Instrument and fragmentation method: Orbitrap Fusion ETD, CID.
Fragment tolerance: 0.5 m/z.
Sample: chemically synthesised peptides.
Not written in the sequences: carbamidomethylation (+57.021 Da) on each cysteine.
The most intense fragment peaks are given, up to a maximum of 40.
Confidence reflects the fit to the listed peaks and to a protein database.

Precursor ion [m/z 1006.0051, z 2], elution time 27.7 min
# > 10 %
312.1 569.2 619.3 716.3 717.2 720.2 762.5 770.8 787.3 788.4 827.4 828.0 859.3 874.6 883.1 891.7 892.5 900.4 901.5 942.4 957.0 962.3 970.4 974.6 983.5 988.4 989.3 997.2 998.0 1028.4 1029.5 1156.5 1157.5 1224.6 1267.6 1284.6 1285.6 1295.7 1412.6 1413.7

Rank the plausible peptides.
VEELQQQQQLAFQEHR [0.99]

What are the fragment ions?
787.3: y6; 716.3: y5; 900.4: y7; 788.4: y6 iso1; 717.2: y5 iso1; 1284.6: y10; 1412.6: y11; 1028.4: y8; 997.2: precursor-18^2; 569.2: y4; 1413.7: y11 iso1; 1285.6: y10 iso1; 1156.5: y9; 827.4: a7 or y13^2; 883.1: y14-18^2; 901.5: y7 iso1; 1029.5: y8 iso1; 312.1: y2; 1224.6: b10; 983.5: b8; 770.8: y12^2; 1267.6: y10-17 or a11; 1295.7: b11